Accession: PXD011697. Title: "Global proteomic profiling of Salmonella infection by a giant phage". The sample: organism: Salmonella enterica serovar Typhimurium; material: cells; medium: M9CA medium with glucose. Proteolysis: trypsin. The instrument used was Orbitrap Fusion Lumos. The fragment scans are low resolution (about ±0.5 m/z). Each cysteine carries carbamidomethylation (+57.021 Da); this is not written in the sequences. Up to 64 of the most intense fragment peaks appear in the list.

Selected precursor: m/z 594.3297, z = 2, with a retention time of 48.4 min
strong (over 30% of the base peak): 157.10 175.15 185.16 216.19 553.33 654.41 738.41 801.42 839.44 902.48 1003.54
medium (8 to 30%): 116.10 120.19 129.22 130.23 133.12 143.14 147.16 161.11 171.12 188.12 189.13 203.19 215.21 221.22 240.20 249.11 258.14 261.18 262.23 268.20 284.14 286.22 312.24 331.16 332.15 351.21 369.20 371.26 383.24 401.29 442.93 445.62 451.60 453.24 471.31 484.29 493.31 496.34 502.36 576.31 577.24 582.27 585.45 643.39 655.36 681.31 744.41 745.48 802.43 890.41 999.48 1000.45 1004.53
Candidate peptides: {"ALTTFTGLAHR": "secure"}
PTMs: none; Error: -0.8 ppm; Explained intensity: 53%; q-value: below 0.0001; Neutral mass: 1186.645 Da
Identified fragments: 175.15 (y1+), 312.24 (y2+), 383.24 (y3+), 496.34 (y4+), 553.33 (y5+), 654.41 (y6+), 801.42 (y7+), 401.29 (y7++), 902.48 (y8+), 1003.54 (y9+), 502.36 (y9++), 185.16 (b2+), 286.22 (b3+), 268.20 (b3-H2O+), 369.20 (b4-H2O+), 157.10 (a2+), 258.14 (a3+), 585.45 (precursor-H2O++), 120.19 (immonium F), 655.36 (y6+ isotope), 802.43 (y7+ isotope), 1004.53 (y9+ isotope)